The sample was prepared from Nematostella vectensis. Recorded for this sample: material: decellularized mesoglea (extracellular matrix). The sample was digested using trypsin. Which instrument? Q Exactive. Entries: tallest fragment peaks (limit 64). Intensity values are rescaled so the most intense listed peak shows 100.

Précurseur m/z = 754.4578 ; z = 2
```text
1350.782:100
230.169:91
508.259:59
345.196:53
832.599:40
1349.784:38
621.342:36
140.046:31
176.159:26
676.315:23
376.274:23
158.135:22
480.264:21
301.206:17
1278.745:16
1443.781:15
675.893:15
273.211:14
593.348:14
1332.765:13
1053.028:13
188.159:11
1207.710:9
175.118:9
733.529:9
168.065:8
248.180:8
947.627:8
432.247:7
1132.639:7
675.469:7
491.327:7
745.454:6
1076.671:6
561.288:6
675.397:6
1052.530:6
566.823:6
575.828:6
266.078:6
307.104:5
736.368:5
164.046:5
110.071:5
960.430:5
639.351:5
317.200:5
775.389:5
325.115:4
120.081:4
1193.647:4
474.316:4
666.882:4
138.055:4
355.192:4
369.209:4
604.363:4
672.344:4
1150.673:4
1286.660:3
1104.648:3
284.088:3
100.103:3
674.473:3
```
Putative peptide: (+229.16)-AMEDVK(+229.16)K(+229.16) [99%]
Mods: a TMT 6/10/11-plex tag on the N-terminus, a TMT 6/10/11-plex tag on K6 and a TMT 6/10/11-plex tag on K7
Molecular formula: C58[13C]12H121N12[15N]3O18S
Calculated monoisotopic mass: 1506.9048 Da
Bonds covered: 6 of 6
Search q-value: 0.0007
Protein's organism: Nematostella vectensis
Observed mass: 1506.901 Da
Peak labels: 230.169 -> cleaved tag, 273.211 -> a1, 301.206 -> b1, 376.274 -> y1, 432.247 -> b2, 474.316 -> y4^2, 561.288 -> b3, 566.823 -> b6^2, 604.363 -> y6^2, 676.315 -> b4, 733.529 -> y2, 745.454 -> precursor-H2O^2, 775.389 -> b5, 832.599 -> y3, 947.627 -> y4, 1076.671 -> y5, 1104.648 -> a6, 1132.639 -> b6, 1207.710 -> y6